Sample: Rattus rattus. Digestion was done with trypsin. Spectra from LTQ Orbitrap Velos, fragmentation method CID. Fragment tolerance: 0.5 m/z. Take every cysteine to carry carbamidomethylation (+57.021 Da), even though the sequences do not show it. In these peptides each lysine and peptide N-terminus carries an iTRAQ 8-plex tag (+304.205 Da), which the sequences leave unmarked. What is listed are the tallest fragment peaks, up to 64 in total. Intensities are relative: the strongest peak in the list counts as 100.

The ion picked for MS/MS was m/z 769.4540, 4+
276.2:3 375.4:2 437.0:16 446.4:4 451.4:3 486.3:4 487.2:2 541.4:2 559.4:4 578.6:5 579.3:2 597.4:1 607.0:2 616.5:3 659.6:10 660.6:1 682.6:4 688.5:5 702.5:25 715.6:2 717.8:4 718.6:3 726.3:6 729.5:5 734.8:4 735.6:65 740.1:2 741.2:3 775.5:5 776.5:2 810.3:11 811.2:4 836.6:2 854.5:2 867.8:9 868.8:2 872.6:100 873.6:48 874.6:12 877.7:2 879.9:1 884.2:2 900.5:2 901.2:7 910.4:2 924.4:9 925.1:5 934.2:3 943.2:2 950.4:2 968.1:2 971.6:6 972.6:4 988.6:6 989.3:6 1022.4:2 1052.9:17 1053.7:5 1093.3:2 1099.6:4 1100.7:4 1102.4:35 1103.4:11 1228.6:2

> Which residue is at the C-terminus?
Arginine [R].

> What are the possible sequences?
VALETLKAALDLEQVPSELAVTR
Reliability: near certain

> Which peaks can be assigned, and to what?
276.2 [y2+] | 375.4 [y3+] | 446.4 [y4+] | 559.4 [y5+] | 688.5 [y6+] | 775.5 [y7+] | 872.6 [y8+] | 437.0 [y8++] | 971.6 [y9+] | 1099.6 [y10+] | 682.6 [b7++] | 810.3 [b10++] | 924.4 [b12++] | 988.6 [b13++] | 1052.9 [b14++] | 1102.4 [b15++] | 867.8 [b11++ or y21+++] | 776.5 [y7+ 13C] | 873.6 [y8+ 13C] | 972.6 [y9+ 13C]